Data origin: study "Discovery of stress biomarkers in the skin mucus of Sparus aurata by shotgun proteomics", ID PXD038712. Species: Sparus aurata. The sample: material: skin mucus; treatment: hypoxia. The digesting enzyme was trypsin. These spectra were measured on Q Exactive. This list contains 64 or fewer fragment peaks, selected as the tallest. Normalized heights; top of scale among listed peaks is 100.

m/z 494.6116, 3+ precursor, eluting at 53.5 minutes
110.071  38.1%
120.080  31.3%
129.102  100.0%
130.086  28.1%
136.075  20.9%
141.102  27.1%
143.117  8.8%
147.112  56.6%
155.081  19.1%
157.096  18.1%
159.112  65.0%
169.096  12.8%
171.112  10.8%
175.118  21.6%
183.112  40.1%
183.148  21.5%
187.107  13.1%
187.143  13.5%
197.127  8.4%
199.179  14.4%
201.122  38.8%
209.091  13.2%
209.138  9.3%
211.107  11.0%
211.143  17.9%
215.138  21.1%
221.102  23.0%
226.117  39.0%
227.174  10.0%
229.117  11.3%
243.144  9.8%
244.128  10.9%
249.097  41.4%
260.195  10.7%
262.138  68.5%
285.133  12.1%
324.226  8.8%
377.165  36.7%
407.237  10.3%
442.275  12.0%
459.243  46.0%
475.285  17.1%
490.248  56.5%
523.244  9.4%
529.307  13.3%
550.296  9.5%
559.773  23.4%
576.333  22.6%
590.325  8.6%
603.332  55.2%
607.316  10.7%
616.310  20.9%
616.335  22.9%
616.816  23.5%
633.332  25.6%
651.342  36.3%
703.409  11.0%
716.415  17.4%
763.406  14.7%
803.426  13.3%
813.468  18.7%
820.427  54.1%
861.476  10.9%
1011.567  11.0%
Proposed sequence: EVNKPTPLILDDK (prob. 0.99)
Modified residues: none
Formula: C66H112N16O22
Calculated mass: 1480.8137 Da
Error: -0.5 ppm
Share of listed intensity explained: 39%
Backbone bonds with an ion: 9 of 12
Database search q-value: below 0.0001
Taxon: Sparus aurata
Neutral mass: 1480.813 Da
Matched peaks: {"129.102": "y(1)-H2O+", "262.138": "y(2)+", "147.112": "y(1)+", "490.248": "y(4)+", "603.332": "y(5)+", "201.122": "a(2)+", "377.165": "y(3)+", "651.342": "b(6)-H2O+", "130.086": "y(1)-NH3+", "813.468": "y(7)+", "716.415": "y(6)+", "229.117": "b(2)+", "211.107": "b(2)-H2O+", "1011.567": "y(9)+", "244.128": "y(2)-H2O+", "861.476": "b(8)-H2O+", "407.237": "y(7)++", "550.296": "b(5)-H2O+", "324.226": "int. PLI"}